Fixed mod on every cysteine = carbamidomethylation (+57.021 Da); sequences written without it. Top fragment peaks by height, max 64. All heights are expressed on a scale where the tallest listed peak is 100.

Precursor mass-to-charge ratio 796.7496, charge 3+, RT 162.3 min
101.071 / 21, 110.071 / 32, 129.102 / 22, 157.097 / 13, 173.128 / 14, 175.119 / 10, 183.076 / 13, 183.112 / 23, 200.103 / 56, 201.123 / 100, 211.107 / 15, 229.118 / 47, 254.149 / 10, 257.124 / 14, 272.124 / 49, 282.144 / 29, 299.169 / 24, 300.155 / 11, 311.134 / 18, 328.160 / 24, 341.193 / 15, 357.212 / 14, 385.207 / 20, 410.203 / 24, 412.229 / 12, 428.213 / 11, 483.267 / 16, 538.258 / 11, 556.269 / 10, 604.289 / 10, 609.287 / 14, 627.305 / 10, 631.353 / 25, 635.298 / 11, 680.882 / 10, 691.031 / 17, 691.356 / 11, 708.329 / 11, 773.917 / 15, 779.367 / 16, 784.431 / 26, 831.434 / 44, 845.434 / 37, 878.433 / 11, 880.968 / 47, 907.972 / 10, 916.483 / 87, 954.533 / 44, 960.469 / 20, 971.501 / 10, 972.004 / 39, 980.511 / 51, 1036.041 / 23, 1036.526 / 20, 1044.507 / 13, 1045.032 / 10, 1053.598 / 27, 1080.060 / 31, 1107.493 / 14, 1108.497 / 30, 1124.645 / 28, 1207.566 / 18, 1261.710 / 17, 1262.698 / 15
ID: EVAQQAVDADVHAVGISTLAAGHK isolated at M+1
Confidence: 90%
Mods: none
Formula: C102H167N31O35
Calculated monoisotopic mass: 2386.2241 Da
Explained intensity: 72%
Backbone bonds with an ion: 16 of 23
From protein: Methylmalonyl-CoA mutase, mitochondrial (MMUT, P22033)
Position in protein: 656-679
Protein's organism: Homo sapiens
Annotation: 101.071 (Imm-Q), 110.071 (Imm-H), 129.102 (y1-18), 157.097 (VG internal), 200.103 (AQ internal), 201.123 (a2), 211.107 (b2-18), 229.118 (b2), 257.124 (QQ internal), 282.144 (b3-18), 299.169 (VAQ internal), 300.155 (b3), 328.160 (AQQ internal), 341.193 (y3), 357.212 (VGIS internal), 410.203 (b4-18), 412.229 (y4), 428.213 (b4), 483.267 (y5), 538.258 (b5-18), 556.269 (b5), 609.287 (b6-18), 627.305 (b6), 631.353 (y13^2+), 680.882 (y14^2+), 773.917 (y16^2+), 784.431 (y8), 831.434 (y17^2+), 880.968 (y18^2+), 907.972 (y19-17^2+), 916.483 (y19^2+), 954.533 (y10), 971.501 (y20-18^2+), 972.004 (y20-17^2+), 980.511 (y20^2+), 1036.041 (y21-17^2+), 1053.598 (y11), 1080.060 (y22^2+), 1124.645 (y12), 1261.710 (y13)

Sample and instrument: This sample is of Homo sapiens origin. Recorded for this sample: fraction: 04. Digestion enzyme: trypsin. Peptide fragmentation: HCD.